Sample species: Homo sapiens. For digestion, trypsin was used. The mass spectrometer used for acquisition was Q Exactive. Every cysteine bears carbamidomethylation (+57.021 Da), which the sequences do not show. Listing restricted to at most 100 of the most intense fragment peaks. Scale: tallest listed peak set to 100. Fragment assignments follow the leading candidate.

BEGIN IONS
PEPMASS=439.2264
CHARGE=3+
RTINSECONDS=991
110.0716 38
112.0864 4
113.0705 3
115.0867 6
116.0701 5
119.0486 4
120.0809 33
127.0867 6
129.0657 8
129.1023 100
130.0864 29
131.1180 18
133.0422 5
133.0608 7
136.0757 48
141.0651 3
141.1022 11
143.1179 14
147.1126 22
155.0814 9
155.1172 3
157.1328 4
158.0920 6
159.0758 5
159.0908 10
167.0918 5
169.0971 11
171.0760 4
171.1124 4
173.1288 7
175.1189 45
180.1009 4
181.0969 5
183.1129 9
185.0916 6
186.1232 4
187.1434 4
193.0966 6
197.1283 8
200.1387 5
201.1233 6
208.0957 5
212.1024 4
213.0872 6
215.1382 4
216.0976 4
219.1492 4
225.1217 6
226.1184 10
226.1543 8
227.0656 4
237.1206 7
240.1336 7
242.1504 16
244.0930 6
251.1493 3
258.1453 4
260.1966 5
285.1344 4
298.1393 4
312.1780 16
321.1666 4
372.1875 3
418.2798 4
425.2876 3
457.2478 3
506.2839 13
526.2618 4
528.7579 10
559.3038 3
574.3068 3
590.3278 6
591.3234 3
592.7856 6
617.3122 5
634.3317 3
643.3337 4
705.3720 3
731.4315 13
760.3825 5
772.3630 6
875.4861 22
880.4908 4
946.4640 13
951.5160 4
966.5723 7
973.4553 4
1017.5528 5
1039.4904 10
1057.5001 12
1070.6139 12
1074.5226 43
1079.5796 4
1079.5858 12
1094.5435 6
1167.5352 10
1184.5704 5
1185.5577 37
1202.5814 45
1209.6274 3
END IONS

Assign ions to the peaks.
immonium Y: 136.08
y8: 1202.58
y1: 175.12
y7: 1074.52
immonium H: 110.07
y8-NH3: 1185.56
y2: 312.18
b2: 242.15
y6: 946.46
y7-NH3: 1057.50
immonium W: 159.09
y7-H2O++: 528.76
y8-H2O++: 592.79
b2-NH3: 225.12
y1-NH3: 158.09
y8-H2O: 1184.57
y5: 760.38
immonium R-NH3: 112.09

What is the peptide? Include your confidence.
LQQWYREHR (0.99)